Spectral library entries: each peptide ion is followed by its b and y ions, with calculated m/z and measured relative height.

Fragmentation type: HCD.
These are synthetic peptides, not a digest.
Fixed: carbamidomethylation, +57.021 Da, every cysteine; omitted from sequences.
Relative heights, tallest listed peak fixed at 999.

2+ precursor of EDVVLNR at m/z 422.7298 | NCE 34
> 402.2459; I=999 [y3]
> 501.3144; I=907 [y4]
> 175.1190; I=491 [y1]
> 600.3828; I=329 [y5]
> 289.1619; I=290 [y2]
> 245.0768; I=278 [b2]
> 715.4097; I=110 [y6]
> 344.1452; I=45 [b3]
> 251.1608; I=10 [y4^2]

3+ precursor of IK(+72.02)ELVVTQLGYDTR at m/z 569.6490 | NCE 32
> 611.2784; I=999 [y5]
> 276.1666; I=873 [y2]
> 724.3624; I=465 [y6]
> 655.4025; I=428 [b5]
> 443.2500; I=257 [b3]
> 556.3341; I=253 [b4]
> 314.2074; I=219 [b2]
> 175.1190; I=214 [y1]
> 754.4709; I=182 [b6]
> 428.2629; I=152 [b7^2]
> 852.4210; I=124 [y7]
> 554.2569; I=110 [y4]
> 391.1936; I=97 [y3]
> 953.4687; I=54 [y8]
> 492.2922; I=50 [b8^2]
> 377.7391; I=35 [b6^2]
> 548.8342; I=30 [b9^2]
> 328.2049; I=29 [b5^2]
> 306.1428; I=24 [y5^2]
> 477.2380; I=19 [y8^2]
> 983.5771; I=18 [b8]
> 362.6848; I=15 [y6^2]
> 1052.5371; I=15 [y9]
> 766.9139; I=11 [b13^2]
> 1153.6827; I=3 [b10]
> 632.8484; I=3 [y11^2]
> 576.3064; I=2 [y10^2]
> 222.1286; I=1 [b3^2]

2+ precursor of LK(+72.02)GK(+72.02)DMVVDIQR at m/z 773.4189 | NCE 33
> 1232.6304; I=999 [y10]
> 975.4928; I=368 [y8]
> 416.2616; I=285 [y3]
> 314.2074; I=278 [b2]
> 860.4658; I=247 [y7]
> 630.3569; I=217 [y5]
> 531.2885; I=182 [y4]
> 729.4254; I=150 [y6]
> 1175.6089; I=106 [y9]
> 371.2289; I=101 [b3]
> 175.1190; I=95 [y1]
> 303.1775; I=83 [y2]
> 716.8768; I=45 [y11^2]
> 571.3450; I=25 [b4]
> 686.3630; I=18 [b11^2]
> 686.3719; I=18 [b5]
> 1432.7465; I=17 [y11]
> 817.4124; I=11 [b6]
> 916.4808; I=11 [b7]
> 1015.5493; I=8 [b8]
> 1130.5762; I=8 [b9]

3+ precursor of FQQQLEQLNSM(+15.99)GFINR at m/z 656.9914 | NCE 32
> 402.2459; I=999 [y3]
> 606.3358; I=481 [y5]
> 175.1190; I=348 [y1]
> 840.4033; I=293 [y7]
> 645.3355; I=266 [b5]
> 532.2514; I=186 [b4]
> 902.4366; I=168 [b7]
> 954.4462; I=158 [y8]
> 276.1343; I=152 [b2]
> 549.3143; I=147 [y4]
> 289.1619; I=136 [y2]
> 598.2980; I=102 [y10^2]
> 774.3781; I=57 [b6]
> 753.3712; I=56 [y6]
> 847.4200; I=54 [y14^2]
> 1067.5303; I=52 [y9]
> 377.1892; I=50 [y6^2]
> 420.7053; I=43 [y7^2]
> 404.1928; I=42 [b3]
> 1324.6315; I=22 [y11]
> 783.3907; I=15 [y13^2]

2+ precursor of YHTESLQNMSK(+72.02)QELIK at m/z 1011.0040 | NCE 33
> 301.1295; I=999 [b2]
> 147.1128; I=201 [y1]
> 402.1772; I=145 [b3]
> 260.1969; I=140 [y2]
> 1720.8785; I=121 [y14]
> 1490.7883; I=111 [y12]
> 917.5302; I=102 [y7]
> 1162.6136; I=97 [y9]
> 373.2809; I=86 [y3]
> 859.3945; I=75 [b7]
> 630.3821; I=72 [y5]
> 1048.5707; I=69 [y8]
> 1104.4779; I=69 [b9]
> 1619.8309; I=67 [y13]
> 973.4374; I=62 [b8]
> 1290.6722; I=61 [y10]
> 618.2518; I=55 [b5]
> 531.2198; I=54 [b4]
> 731.3359; I=53 [b6]
> 830.4982; I=52 [y6]
> 502.3235; I=49 [y4]
> 929.4724; I=38 [y15^2]
> 1191.5099; I=36 [b10]
> 1391.6260; I=35 [b11]
> 1403.7562; I=34 [y11]
> 1519.6846; I=34 [b12]

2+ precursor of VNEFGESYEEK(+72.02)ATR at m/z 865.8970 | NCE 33
> 1241.5645; I=999 [y10]
> 1055.5004; I=700 [y8]
> 1388.6328; I=557 [y11]
> 214.1186; I=430 [b2]
> 343.1612; I=425 [b3]
> 968.4683; I=279 [y7]
> 805.4050; I=267 [y6]
> 1184.5430; I=228 [y9]
> 676.3624; I=185 [y5]
> 1517.6754; I=176 [y12]
> 347.2037; I=167 [y3]
> 547.3198; I=157 [y4]
> 175.1190; I=154 [y1]
> 276.1666; I=111 [y2]
> 490.2296; I=19 [b4]

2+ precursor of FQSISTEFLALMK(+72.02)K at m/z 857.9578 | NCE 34
> 276.1343; I=999 [b2]
> 1239.6653; I=633 [y10]
> 347.2289; I=533 [y2]
> 662.3906; I=480 [y5]
> 1439.7814; I=464 [y12]
> 478.2694; I=448 [y3]
> 363.1663; I=435 [b3]
> 591.3535; I=429 [y4]
> 922.5430; I=290 [y7]
> 775.4746; I=205 [y6]
> 147.1128; I=197 [y1]
> 1152.6333; I=188 [y9]
> 1352.7494; I=131 [y11]
> 1051.5856; I=118 [y8]

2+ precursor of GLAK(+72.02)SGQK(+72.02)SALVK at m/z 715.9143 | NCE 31
> 989.5626; I=999 [y9]
> 171.1128; I=470 [b2]
> 902.5306; I=336 [y8]
> 147.1128; I=321 [y1]
> 1189.6787; I=175 [y10]
> 246.1812; I=157 [y2]
> 517.3344; I=157 [y5]
> 242.1499; I=140 [b3]
> 595.3430; I=129 [y10^2]
> 717.4505; I=122 [y6]
> 442.2660; I=110 [b4]
> 1260.7158; I=103 [y11]
> 529.2980; I=97 [b5]
> 359.2653; I=93 [y3]
> 430.3024; I=88 [y4]
> 845.5091; I=87 [y7]
> 451.7689; I=28 [y8^2]
> 586.3195; I=28 [b6]
> 914.4942; I=14 [b8]
> 630.8615; I=13 [y11^2]
> 423.2582; I=9 [y7^2]
> 1284.7158; I=8 [b12]
> 495.2849; I=8 [y9^2]
> 1001.5262; I=4 [b9]
> 642.8615; I=3 [b12^2]
> 1185.6473; I=3 [b11]
> 1072.5634; I=2 [b10]